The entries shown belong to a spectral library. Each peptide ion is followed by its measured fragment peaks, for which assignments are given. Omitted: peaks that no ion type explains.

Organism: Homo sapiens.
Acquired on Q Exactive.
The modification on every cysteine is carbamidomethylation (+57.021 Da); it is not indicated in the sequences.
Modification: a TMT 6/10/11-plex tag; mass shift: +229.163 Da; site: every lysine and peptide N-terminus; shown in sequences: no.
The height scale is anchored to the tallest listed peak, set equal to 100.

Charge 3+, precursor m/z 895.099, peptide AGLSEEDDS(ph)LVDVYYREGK
102.056	11	immonium E
136.076	24	immonium Y
230.171	100	tag ion
273.213	10	a1
301.208	15	b1
358.230	11	b2
376.276	71	y1
433.297	17	y2
443.319	10	a3
471.314	12	b3
558.346	7	b4
562.341	10	y3
572.321	22	y7^2+
931.455	11	b7
1442.684	7	b12-H3PO4
Probability correct: 0.95